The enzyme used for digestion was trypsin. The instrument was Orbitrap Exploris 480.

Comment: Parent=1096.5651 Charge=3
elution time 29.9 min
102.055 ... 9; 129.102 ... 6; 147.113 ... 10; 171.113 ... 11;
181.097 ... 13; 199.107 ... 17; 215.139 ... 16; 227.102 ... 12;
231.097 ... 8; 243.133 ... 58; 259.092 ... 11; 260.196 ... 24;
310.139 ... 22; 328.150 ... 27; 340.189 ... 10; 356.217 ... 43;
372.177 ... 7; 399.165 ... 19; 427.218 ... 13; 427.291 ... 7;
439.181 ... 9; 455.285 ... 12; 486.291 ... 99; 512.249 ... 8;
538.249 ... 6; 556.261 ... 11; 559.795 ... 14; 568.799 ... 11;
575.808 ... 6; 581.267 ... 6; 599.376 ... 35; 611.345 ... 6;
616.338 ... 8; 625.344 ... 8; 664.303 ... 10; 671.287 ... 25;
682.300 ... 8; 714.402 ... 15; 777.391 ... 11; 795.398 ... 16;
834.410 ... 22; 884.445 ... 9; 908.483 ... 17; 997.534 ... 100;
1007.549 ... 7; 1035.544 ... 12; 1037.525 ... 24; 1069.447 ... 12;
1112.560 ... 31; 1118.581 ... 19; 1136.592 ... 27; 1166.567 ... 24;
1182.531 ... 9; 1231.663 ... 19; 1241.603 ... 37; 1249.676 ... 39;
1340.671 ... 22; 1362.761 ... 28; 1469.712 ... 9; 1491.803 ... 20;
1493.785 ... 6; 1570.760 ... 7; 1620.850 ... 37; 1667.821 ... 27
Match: IELVPSHSTATLIEEPTEVEDPWDLPELK 0.90
Mods: none
Theoretical neutral mass: 3286.6497 Da
Mass error: +7.2 ppm
Share of listed intensity explained: 86%
Bond coverage: 20 of 28
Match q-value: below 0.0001
Neutral mass: 3286.673 Da
Residues the ladder does not order: I1-E2, P5-A10, P22-W23, P26-E27
Peak annotations:
- 997.534: y8
- 486.291: y4
- 243.133: b2
- 356.217: b3
- 1249.676: b12
- 1241.603: y10
- 1620.850: b15
- 599.376: y5
- 1112.560: y9
- 1362.761: b13
- 1136.592: b11
- 1667.821: y14
- 328.150: int. EPT
- 671.287: int. PTEVED
- 260.196: y2
- 310.139: int. EPT-H2O
- 1340.671: y11
- 834.410: y14++
- 1491.803: b14
- 1118.581: b11-H2O
- 399.165: int. DPW
- 1231.663: b12-H2O
- 199.107: int. PT
- 215.139: a2
- 714.402: y6
- 559.795: b11-H2O++
- 427.218: int. PTEV
- 181.097: int. PT-H2O
- 227.102: int. EP
- 455.285: b4
- 1035.544: b10
- 259.092: int. EE
- 171.113: int. PT-CO
- 568.799: b11++
- 556.261: int. PTEVE
- 147.113: y1
- 340.189: int. LPE
- 102.055: immonium E
- 1469.712: y12
- 616.338: b12-H2O++
- 512.249: int. PWDL
- 625.344: b12++
- 231.097: int. TE
- 1570.760: y13
- 372.177: int. IEE
- 427.291: a4
- 1007.549: a10
- 129.102: y1-H2O
- 581.267: int. PSHSTA